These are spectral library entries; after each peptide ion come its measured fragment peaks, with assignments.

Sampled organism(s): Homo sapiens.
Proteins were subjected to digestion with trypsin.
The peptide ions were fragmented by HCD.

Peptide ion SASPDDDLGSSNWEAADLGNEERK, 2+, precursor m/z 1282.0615
131.0811,8 (a2+)
159.0761,14 (b2+)
213.0862,8 (internal PD)
234.1441,12
303.2141,22 (y2+)
309.7621,6
320.6706,6
328.1141,26 (internal PDD)
347.2278,10
397.1344,8
415.1451,18 (internal SPDD)
432.2551,33 (y3+)
443.1397,75 (internal PDDD)
475.2853,6
512.1595,9
528.2286,22
530.1717,28
555.2011,8 (b6-H2O+)
556.2230,26 (internal PDDDL)
561.2957,9 (y4+)
625.2454,9
643.2536,15
670.2272,24 (b7-H2O+)
675.3386,13 (y5+)
682.2632,13
688.2378,14 (b7+)
700.2769,13
717.3502,17
722.4365,7
732.3616,58 (y6+)
769.2973,10
787.3069,9
827.4361,8 (y7-H2O+)
845.4446,85 (y7+)
929.9252,6 (y17-NH3++)
938.4388,8 (y17++)
960.4723,56 (y8+)
974.4506,13
995.9501,16 (y18++)
1012.1334,6
1031.5111,53 (y9+)
1087.4307,6
1102.5474,76 (y10+)
1109.4817,6
1150.9933,14 (y21-NH3++)
1159.5114,51 (y21++)
1203.0149,18 (y22++)
1231.5892,48 (y11+)
1255.5349,7
1272.5433,10
1332.5236,8 (b13+)
1417.6693,34 (y12+)
1514.6702,9 (y13-NH3+)
1531.7109,36 (y13+)
1601.7073,7 (y14-NH3+)
1616.6140,14
1618.7450,57 (y14+)
1634.7029,11
1705.7766,33 (y15+)
1745.7386,12
1762.7930,100 (y16+)
1875.8763,30 (y17+)
1876.8521,9
1990.8909,15 (y18+)
P(correct): 99%

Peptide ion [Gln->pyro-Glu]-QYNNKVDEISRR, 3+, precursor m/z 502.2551
112.0874,3 (Imm-R-NH3)
129.1024,12
136.0757,30 (Imm-Y)
149.0455,3
157.1089,3 (y1-H2O+)
175.1193,31 (y1+)
197.1288,3
202.0861,5
209.0921,4
221.0851,3
229.0944,3 (internal NN)
247.1073,58 (a2+)
257.6584,3 (y4-NH3++)
266.1716,36 (y4++)
275.1018,10 (b2+)
281.0504,13
299.0621,35
312.1572,3
321.6884,17 (y5-H2O++)
323.1335,9
328.6898,3
330.6930,100 (y5++)
358.2173,3
372.8735,3 (y9+++)
388.2048,18 (y6++)
389.1439,10 (b3+)
390.1415,3
399.5329,4
401.2247,12 (y3-NH3+)
405.2137,4
405.5472,4
411.2249,5
415.0361,6
418.2534,5 (y3+)
437.7397,49 (y7++)
439.2311,3
446.5810,3
458.1655,10
486.2726,4
490.9075,10
496.2620,3
496.5817,18 (parent-NH3+++)
496.9146,32 (parent-NH3+++ 13C)
504.2766,4
514.3041,4 (y4-NH3+)
541.7844,4
542.2850,5
550.2977,15 (y9-NH3++)
552.2979,3
558.8101,20 (y9++)
597.2307,4
598.8052,19
607.3135,17 (y10-NH3++)
612.8070,4
614.2558,4 (b5-NH3+)
615.8305,12 (y10++)
643.3558,5 (y5-NH3+)
660.3823,5 (y5+)
713.3261,3 (b6-NH3+)
731.3546,4
758.3788,4 (y6-NH3+)
828.3510,4 (b7-NH3+)
845.3721,12 (b7+)
1208.5602,3
P(correct): 99%

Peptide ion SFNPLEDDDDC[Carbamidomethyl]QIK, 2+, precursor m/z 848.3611
110.0710,9
120.0805,21 (Imm-F)
129.1020,21 (y1-H2O+)
130.0863,7 (y1-NH3+)
133.0431,6 (Imm-C(cam))
136.0756,13
143.1180,5
147.1126,19 (y1+)
162.0915,5
175.1186,14
178.0644,5
183.1490,41 (internal PL-CO)
184.1081,5 (internal NP-CO)
196.0606,6
207.1125,100 (a2+)
211.1439,20 (internal PL)
212.1026,9 (internal NP)
226.1182,8
226.1548,9
235.1073,41 (b2+)
242.1498,5 (internal QI)
244.1650,7
247.1107,9
260.1966,11 (y2+)
262.1184,8 (internal FN)
266.1498,5
289.0950,12 (internal C[Carbamidomethyl]Q)
300.2039,6
308.1603,7
325.1866,9 (internal NPL)
340.1866,13 (internal PLE)
349.1505,16 (b3+)
370.2440,6 (y3-H2O+)
371.2288,8 (y3-NH3+)
388.2552,7 (y3+)
436.2376,5
446.2025,7 (b4+)
455.2115,8 (internal PLED)
548.2853,33 (y4+)
570.2390,7 (internal PLEDD)
621.1429,6
663.3129,21 (y5+)
665.2803,5 (y11-H2O++)
674.2883,28 (y11++)
685.2630,5 (internal PLEDDD)
714.2797,6
749.2037,9
778.3376,16 (y6+)
800.2919,10
878.2382,7
893.3646,25 (y7+)
977.3408,5
990.3716,5
1008.3919,44 (y8+)
1088.3816,8
1119.4224,22 (y9-H2O+)
1137.4340,71 (y9+)
1138.5532,5
1201.4454,5
1250.5192,33 (y10+)
1329.5438,5
1335.6921,8
1347.5696,65 (y11+)
1461.5764,5
P(correct): 99%

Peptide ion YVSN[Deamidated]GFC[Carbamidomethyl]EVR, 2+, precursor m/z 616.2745
101.0715,2
110.0718,2
120.0810,3 (Imm-F)
129.0661,3
129.1025,3
130.0653,1
136.0759,53 (Imm-Y)
159.0919,6
175.1190,6 (y1+)
178.0534,2
202.0825,2
210.2262,2
210.2323,8
212.0413,2
212.1032,2
227.1022,1
230.0774,3
235.1442,72 (a2+)
239.1139,2
240.0980,3
257.1251,2
261.1560,2
263.1390,16 (b2+)
274.1872,5 (y2+)
341.1462,2
350.1717,2 (b3+)
403.2302,2 (y3+)
416.1567,3
441.6929,2 (y7++)
454.2044,3
476.2037,1 (y8-H2O++)
485.2081,8 (y8++)
563.2610,7 (y4+)
600.3357,6
619.3428,2
648.3263,2
699.2281,2
710.3292,4 (y5+)
714.3806,3
748.3847,3
767.3512,19 (y6+)
815.4272,5
841.9186,2
842.4186,3
861.4688,2
882.3783,15 (y7+)
951.4005,4 (y8-H2O+)
969.4102,100 (y8+)
974.3539,2
1001.5066,3
1068.4789,4 (y9+)
P(correct): 99%